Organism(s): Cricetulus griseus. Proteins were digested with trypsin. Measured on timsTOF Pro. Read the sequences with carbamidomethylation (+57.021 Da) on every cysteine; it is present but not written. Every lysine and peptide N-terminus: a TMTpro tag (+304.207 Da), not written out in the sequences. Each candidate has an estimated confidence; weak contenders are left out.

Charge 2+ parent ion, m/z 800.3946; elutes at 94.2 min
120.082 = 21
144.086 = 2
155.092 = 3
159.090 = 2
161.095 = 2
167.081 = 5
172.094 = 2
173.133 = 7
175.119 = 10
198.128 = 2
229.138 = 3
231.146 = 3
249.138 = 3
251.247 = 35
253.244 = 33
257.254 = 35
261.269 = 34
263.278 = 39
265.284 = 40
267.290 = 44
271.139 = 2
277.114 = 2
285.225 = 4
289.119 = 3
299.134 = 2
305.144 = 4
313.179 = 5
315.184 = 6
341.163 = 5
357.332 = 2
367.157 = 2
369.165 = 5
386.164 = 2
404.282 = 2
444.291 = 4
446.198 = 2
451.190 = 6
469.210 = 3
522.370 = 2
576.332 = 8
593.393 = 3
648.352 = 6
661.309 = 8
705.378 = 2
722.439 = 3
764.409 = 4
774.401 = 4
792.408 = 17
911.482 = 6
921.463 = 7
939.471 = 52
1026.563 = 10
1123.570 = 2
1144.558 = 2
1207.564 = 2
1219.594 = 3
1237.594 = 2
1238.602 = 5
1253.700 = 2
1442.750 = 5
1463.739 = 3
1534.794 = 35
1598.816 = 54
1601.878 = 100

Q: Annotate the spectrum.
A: y8 (661.309) | b1 (404.282) | b3 (648.352) | b4 (705.378) | b5 (792.408) | b6 (939.471) | b8 (1123.570) | b10 (1237.594) | b5-H2O (774.401) | b6-H2O (921.463) | b10-H2O (1219.594) | a5 (764.409) | a6 (911.482) | immonium F (120.082)

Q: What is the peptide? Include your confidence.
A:
- VEDGSFPSGGSTVG, firm

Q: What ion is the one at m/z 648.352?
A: m/z 648.352 = b3; the first 3 residues (VED), charge 1+.

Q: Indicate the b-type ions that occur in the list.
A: b1, b3, b4, b5, b6, b8 and b10.

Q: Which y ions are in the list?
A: y8.